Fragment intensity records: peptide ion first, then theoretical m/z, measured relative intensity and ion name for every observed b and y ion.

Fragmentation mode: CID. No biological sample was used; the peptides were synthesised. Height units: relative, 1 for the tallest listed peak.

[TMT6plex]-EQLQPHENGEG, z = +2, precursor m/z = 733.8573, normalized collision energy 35
	359.213 = 0.08 b1+
	376.146 = 0.03 y4+
	434.183 = 0.01 y8++
	481.766 = 0.18 b6++
	487.271 = 0.18 b2+
	490.725 = 0.03 y9++
	505.189 = 0.06 y5+
	546.288 = 0.35 b7++
	554.755 = 0.02 y10++
	600.355 = 0.42 b3+
	603.309 = 0.47 b8++
	631.820 = 0.24 b9++
	642.248 = 0.11 y6+
	696.341 = 1.00 b10++
	728.414 = 0.34 b4+
	739.301 = 0.05 y7+
	825.467 = 0.03 b5+
	867.359 = 0.01 y8+
	962.526 = 0.21 b6+
	980.443 = 0.03 y9+
	1091.568 = 0.07 b7+
	1108.502 = 0.02 y10+

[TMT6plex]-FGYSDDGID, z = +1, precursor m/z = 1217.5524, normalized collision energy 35
	377.239 = 0.03 b1+
	434.260 = 0.03 b2+
	597.323 = 0.09 b3+
	684.355 = 0.05 b4+
	799.382 = 0.42 b5+
	914.409 = 1.00 b6+
	971.431 = 0.25 b7+
	1084.515 = 0.50 b8+

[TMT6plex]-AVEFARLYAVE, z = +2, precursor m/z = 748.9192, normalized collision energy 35
	247.129 = 0.02 y2+
	301.207 = 0.13 b1+
	400.276 = 0.09 b2+
	452.266 = 0.12 b6++
	481.229 = 0.02 y4+
	484.764 = 0.02 y8++
	508.808 = 0.05 b7++
	529.318 = 0.23 b3+
	549.285 = 0.02 y9++
	590.340 = 0.19 b8++
	594.313 = 0.06 y5+
	598.819 = 0.03 y10++
	625.858 = 0.60 b9++
	675.393 = 1.00 b10++
	676.387 = 0.24 b4+
	821.452 = 0.09 y7+
	903.525 = 0.10 b6+
	968.520 = 0.23 y8+
	1016.609 = 0.02 b7+
	1097.563 = 0.15 y9+
	1179.672 = 0.05 b8+
	1196.631 = 0.19 y10+
	1250.709 = 0.10 b9+
	1349.778 = 0.01 b10+

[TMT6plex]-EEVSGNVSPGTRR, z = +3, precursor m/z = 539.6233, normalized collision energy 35
	175.119 = 0.10 y1+
	293.675 = 0.25 y5++
	331.220 = 0.04 y2+
	359.213 = 0.06 b1+
	386.725 = 0.07 y7++
	432.268 = 0.03 y3+
	443.746 = 0.09 y8++
	488.255 = 0.20 b2+
	489.289 = 0.19 y4+
	515.773 = 0.15 y10++
	565.307 = 0.24 y11++
	586.342 = 0.38 y5+
	587.324 = 0.36 b3+
	629.829 = 0.16 y12++
	673.374 = 0.16 y6+
	674.356 = 0.23 b4+
	721.875 = 0.48 b12++
	731.377 = 1.00 b5+
	772.442 = 0.01 y7+
	845.420 = 0.60 b6+
	944.489 = 0.09 b7+
	1031.521 = 0.09 b8+

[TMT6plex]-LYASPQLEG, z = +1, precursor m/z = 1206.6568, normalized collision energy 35
	343.254 = 0.03 b1+
	506.318 = 0.26 b2+
	543.277 = 0.06 y5+
	577.355 = 0.39 b3+
	630.309 = 0.04 y6+
	664.387 = 0.86 b4+
	761.440 = 0.02 b5+
	864.410 = 0.05 y8+
	889.498 = 0.36 b6+
	1002.582 = 0.51 b7+
	1131.625 = 1.00 b8+

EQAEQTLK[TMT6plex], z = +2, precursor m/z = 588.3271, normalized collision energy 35
	258.108 = 0.10 b2+
	329.146 = 0.10 b3+
	359.737 = 0.05 y4++
	376.276 = 1.00 y1+
	424.258 = 0.04 y5++
	458.188 = 0.02 b4+
	459.777 = 0.09 y6++
	489.360 = 0.34 y2+
	523.806 = 0.07 y7++
	687.294 = 0.17 b6+
	718.466 = 0.20 y4+
	800.378 = 0.11 b7+
	847.509 = 0.09 y5+
	918.546 = 0.14 y6+

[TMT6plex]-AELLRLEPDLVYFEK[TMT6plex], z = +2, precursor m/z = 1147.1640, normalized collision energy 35
	376.276 = 0.14 y1+
	430.250 = 0.04 b2+
	505.318 = 0.11 y2+
	527.827 = 0.02 b7++
	543.334 = 0.05 b3+
	620.345 = 0.02 y8++
	633.866 = 0.06 b9++
	652.387 = 0.16 y3+
	656.418 = 0.05 b4+
	690.408 = 0.02 b10++
	739.943 = 0.04 b11++
	812.519 = 0.11 b5+
	815.450 = 0.29 y4+
	819.459 = 0.03 y11++
	821.474 = 0.03 b12++
	876.001 = 0.02 y12++
	895.008 = 0.05 b13++
	914.518 = 0.09 y5+
	925.603 = 0.07 b6+
	932.543 = 0.25 y13++
	959.530 = 0.10 b14++
	997.064 = 0.03 y14++
	1027.603 = 0.95 y6+
	1054.646 = 0.53 b7+
	1239.682 = 0.59 y8+
	1266.725 = 1.00 b9+
	1368.725 = 0.06 y9+
	1379.810 = 0.07 b10+
	1478.878 = 0.21 b11+
	1481.809 = 0.14 y10+
	1637.910 = 0.02 y11+
	1641.941 = 0.12 b12+
	1750.994 = 0.01 y12+
	1789.010 = 0.10 b13+
	1864.078 = 0.01 y13+
	1918.052 = 0.21 b14+

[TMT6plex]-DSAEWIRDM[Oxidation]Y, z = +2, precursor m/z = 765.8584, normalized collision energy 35
	329.117 = 0.03 y2+
	345.197 = 0.38 b1+
	432.229 = 0.07 b2+
	444.144 = 0.02 y3+
	503.266 = 0.09 b3+
	544.290 = 0.23 b7++
	550.247 = 0.02 y8++
	593.763 = 0.10 y9++
	600.245 = 0.08 y4+
	601.804 = 1.00 b8++
	632.309 = 0.47 b4+
	675.321 = 0.96 b9++
	713.329 = 0.07 y5+
	818.388 = 0.25 b5+
	899.408 = 0.25 y6+
	931.472 = 0.20 b6+
	1028.451 = 0.04 y7+
	1087.573 = 0.01 b7+
	1099.488 = 0.05 y8+
	1186.520 = 0.32 y9+
	1202.600 = 0.04 b8+

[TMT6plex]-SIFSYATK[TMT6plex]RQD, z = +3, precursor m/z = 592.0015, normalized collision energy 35
	317.202 = 0.17 b1+
	388.235 = 0.06 y4++
	418.204 = 0.06 y3+
	430.286 = 0.28 b2+
	438.759 = 0.06 y5++
	474.277 = 0.11 y6++
	555.809 = 0.28 y7++
	577.355 = 1.00 b3+
	599.325 = 0.11 y8++
	664.387 = 0.61 b4+
	672.859 = 0.56 y9++
	678.900 = 0.94 b8++
	729.401 = 0.39 y10++
	775.462 = 0.11 y4+
	827.450 = 0.28 b5+
	898.487 = 0.17 b6+

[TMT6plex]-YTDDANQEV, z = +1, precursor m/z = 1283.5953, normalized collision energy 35
	393.234 = 0.04 b1+
	494.281 = 0.07 b2+
	609.308 = 0.44 b3+
	724.335 = 0.87 b4+
	795.372 = 0.20 b5+
	891.369 = 0.03 y8+
	909.415 = 0.32 b6+
	1037.474 = 0.52 b7+
	1166.516 = 1.00 b8+

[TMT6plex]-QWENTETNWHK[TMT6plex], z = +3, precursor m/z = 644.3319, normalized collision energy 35
	257.171 = 0.23 y2++
	350.211 = 0.13 y3++
	358.229 = 0.08 b1+
	376.276 = 0.60 y1+
	407.232 = 0.06 y4++
	457.756 = 0.20 y5++
	513.335 = 1.00 y2+
	522.277 = 0.03 y6++
	544.308 = 0.08 b2+
	572.801 = 0.04 y7++
	629.823 = 0.09 y8++
	673.351 = 0.18 b3+
	694.344 = 0.02 y9++
	699.414 = 0.22 y3+
	778.360 = 0.26 b10++
	787.394 = 0.31 b4+
	813.457 = 0.12 y4+
	888.441 = 0.24 b5+
	914.505 = 0.09 y5+
	1017.484 = 0.28 b6+
	1043.547 = 0.01 y6+
	1118.532 = 0.09 b7+
	1232.574 = 0.22 b8+
	1418.654 = 0.09 b9+

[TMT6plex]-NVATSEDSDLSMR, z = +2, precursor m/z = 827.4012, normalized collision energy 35
	306.159 = 0.01 y2+
	344.213 = 0.28 b1+
	393.191 = 0.03 y3+
	443.282 = 0.29 b2+
	506.276 = 1.00 y4+
	514.319 = 0.26 b3+
	615.366 = 0.17 b4+
	621.302 = 0.03 y5+
	702.398 = 0.07 b5+
	708.334 = 0.91 y6+
	831.441 = 0.05 b6+
	946.468 = 0.79 b7+
	952.404 = 0.05 y8+
	1033.500 = 0.05 b8+
	1039.436 = 0.15 y9+
	1140.484 = 0.24 y10+
	1148.527 = 0.85 b9+
	1211.521 = 0.35 y11+
	1261.611 = 0.09 b10+
	1310.589 = 0.12 y12+
	1348.643 = 0.05 b11+
	1479.683 = 0.04 b12+

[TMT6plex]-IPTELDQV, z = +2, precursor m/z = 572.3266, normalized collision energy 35
	246.145 = 0.10 y2+
	343.254 = 0.86 b1+
	361.172 = 0.14 y3+
	474.256 = 0.12 y4+
	541.355 = 0.45 b3+
	603.298 = 0.08 y5+
	670.397 = 0.63 b4+
	704.346 = 0.04 y6+
	783.481 = 1.00 b5+
	801.399 = 0.31 y7+
	898.508 = 0.39 b6+
	1026.567 = 0.14 b7+